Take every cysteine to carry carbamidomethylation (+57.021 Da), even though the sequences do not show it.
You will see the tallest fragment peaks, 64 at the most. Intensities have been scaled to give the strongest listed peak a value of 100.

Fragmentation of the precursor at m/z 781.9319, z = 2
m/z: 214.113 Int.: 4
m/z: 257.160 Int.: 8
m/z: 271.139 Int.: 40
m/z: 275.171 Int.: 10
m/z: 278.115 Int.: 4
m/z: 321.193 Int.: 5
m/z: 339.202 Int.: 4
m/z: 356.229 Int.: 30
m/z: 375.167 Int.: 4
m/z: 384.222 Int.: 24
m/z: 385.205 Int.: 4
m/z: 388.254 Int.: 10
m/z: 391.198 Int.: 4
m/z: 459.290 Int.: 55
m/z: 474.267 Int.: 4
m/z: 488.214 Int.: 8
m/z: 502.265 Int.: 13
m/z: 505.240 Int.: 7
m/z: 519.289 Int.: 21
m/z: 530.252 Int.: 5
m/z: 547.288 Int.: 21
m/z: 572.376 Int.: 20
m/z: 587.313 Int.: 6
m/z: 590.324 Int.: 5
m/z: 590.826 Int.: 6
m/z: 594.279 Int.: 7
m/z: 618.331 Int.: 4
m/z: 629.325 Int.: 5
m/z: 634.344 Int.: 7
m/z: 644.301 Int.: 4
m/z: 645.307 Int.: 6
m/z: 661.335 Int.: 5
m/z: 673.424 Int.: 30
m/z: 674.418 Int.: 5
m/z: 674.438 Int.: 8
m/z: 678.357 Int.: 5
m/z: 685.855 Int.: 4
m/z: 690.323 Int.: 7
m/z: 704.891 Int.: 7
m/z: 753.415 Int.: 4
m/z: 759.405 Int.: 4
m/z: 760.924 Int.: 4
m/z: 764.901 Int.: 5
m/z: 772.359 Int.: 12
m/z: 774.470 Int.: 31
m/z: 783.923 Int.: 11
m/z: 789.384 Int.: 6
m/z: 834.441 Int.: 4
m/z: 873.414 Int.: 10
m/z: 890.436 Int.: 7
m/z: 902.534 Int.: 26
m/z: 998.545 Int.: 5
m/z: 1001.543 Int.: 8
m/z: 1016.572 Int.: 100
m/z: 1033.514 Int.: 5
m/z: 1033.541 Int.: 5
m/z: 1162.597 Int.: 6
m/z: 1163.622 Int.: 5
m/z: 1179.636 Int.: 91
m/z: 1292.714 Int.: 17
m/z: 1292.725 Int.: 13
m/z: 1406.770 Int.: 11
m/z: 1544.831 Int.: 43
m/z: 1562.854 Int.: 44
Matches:
1) GVNIYNQTTLALQK - 99%
Modifications: none; Intensity explained: 75%; Cleavages seen: 12 of 13; Protein: Uncharacterized conserved protein (SAMN05444388_11022, A0A1M5SJA8); Protein's organism: Flavobacterium johnsoniae; Precursor neutral mass: 1561.849 Da; Residues whose order the peaks leave open: Q13-K14
Fragment matches:
275.171 y2
388.254 y3
459.290 y4
572.376 y5
673.424 y6
774.470 y7
902.534 y8
1016.572 y9
1179.636 y10
590.324 y10 2+
1292.725 y11
1406.770 y12
753.415 y13 2+
271.139 b3
384.222 b4
547.288 b5
661.335 b6
789.384 b7
890.436 b8
257.160 y2-H2O
998.545 y9-H2O
1162.597 y10-NH3
530.252 b5-NH3
644.301 b6-NH3
772.359 b7-NH3
873.414 b8-NH3
356.229 a4
519.289 a5
1562.854 p
278.115 int(YN)
391.198 int(NIY)
505.240 int(NIYN)
590.826 y10 2+ M+1

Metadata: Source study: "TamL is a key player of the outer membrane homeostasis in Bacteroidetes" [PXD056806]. Sampled organism(s): Flavobacterium johnsoniae. Sample conditions: medium: CYE medium. Enzymatic digestion was performed using trypsin. Run on timsTOF Pro.